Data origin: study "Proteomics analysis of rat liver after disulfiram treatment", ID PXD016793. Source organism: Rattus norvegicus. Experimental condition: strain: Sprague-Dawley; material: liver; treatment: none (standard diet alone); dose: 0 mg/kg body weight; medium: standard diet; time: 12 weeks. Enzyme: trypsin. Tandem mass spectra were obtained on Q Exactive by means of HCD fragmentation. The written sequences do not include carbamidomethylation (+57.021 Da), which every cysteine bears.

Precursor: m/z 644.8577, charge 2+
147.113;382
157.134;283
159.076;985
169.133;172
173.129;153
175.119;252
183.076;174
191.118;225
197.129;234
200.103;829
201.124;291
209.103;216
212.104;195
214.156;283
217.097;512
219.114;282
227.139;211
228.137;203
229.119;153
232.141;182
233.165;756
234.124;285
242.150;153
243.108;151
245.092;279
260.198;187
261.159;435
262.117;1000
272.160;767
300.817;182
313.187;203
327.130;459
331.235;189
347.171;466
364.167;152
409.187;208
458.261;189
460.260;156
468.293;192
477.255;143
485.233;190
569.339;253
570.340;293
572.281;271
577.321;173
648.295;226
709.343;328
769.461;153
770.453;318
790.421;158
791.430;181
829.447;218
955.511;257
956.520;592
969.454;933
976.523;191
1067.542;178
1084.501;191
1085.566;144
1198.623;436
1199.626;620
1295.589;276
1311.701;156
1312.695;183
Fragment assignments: {"175.119": "y1", "232.141": "y2", "347.171": "y3", "829.447": "y7", "976.523": "y8", "313.187": "b3", "460.260": "b4", "157.134": "a2"}
Leading candidate: ALQFLQLQDGR, probability 85%; or AQLFLQLQDGR, probability 5%
Mods: none | Calculated monoisotopic mass: 1287.6935 Da | Explained intensity: 10% | Bond coverage: 5 of 10 | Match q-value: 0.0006 | Protein: Phosphatidylinositol-glycan-specific phospholipase D (Gpld1, Q8R2H5) | Measured neutral mass: 1287.701 Da
Probable second peptide in the scan: FNFLNPNDPYHAYYR/3 at m/z 644.30, with b2 262.117, b3 409.187, y4 572.281, y5 709.343, y7 969.454, y10 1295.589